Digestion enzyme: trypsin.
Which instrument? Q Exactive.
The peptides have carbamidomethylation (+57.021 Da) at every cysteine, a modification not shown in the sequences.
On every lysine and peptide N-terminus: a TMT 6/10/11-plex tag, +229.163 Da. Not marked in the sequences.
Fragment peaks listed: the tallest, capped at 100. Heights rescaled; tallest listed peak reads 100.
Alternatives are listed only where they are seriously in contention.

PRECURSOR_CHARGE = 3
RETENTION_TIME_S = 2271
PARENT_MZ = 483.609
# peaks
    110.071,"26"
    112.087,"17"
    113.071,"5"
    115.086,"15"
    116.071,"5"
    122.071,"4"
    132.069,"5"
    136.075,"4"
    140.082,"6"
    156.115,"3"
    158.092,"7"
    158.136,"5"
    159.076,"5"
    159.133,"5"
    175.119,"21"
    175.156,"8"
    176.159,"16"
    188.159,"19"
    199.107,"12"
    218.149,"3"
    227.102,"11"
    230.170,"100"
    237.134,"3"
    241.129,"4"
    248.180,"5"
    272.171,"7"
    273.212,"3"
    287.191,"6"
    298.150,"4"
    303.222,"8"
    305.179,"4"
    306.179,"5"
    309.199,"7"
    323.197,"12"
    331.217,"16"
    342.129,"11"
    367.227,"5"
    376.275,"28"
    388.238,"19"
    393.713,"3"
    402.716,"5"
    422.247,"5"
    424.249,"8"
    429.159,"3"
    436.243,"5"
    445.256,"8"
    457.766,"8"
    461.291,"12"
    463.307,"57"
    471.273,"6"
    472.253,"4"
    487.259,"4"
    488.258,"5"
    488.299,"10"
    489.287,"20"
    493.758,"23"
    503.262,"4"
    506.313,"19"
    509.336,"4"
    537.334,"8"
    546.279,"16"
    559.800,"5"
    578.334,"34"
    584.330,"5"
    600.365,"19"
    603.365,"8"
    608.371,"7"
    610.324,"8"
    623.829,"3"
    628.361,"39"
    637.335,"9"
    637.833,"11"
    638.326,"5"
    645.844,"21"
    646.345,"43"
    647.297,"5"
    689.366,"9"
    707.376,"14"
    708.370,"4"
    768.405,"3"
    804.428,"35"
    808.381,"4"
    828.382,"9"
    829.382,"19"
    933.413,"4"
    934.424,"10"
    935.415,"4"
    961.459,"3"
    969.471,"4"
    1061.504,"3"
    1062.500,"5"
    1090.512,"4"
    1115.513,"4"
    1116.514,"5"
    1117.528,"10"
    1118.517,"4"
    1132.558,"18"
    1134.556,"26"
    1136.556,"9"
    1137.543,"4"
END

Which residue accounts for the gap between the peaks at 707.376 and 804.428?
With a residue mass of 97.053, proline (P) matches the gap of 97.052.

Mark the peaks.
112.09 -> Imm-R-NH3; 230.17 -> tag ion; 303.22 -> a1; 323.20 -> b4^2; 331.22 -> b1; 342.13 -> PED internal; 376.28 -> y1; 388.24 -> b2; 393.71 -> y5-H2O^2; 402.72 -> y5^2; 429.16 -> PEDS internal; 436.24 -> b6^2; 461.29 -> a3; 463.31 -> y2; 471.27 -> b3-H2O; 472.25 -> y6-NH3^2; 489.29 -> b3; 493.76 -> b7^2; 559.80 -> y8^2; 578.33 -> y3; 628.36 -> b4-NH3; 689.37 -> y4-H2O; 707.38 -> y4; 804.43 -> y5

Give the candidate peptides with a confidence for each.
TGTRPEDSK (99%)

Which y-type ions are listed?
y1, y2, y3, y4, y5 and y8.

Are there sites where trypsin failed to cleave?
No site was missed.

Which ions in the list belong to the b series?
b1, b2, b3, b4, b6 and b7.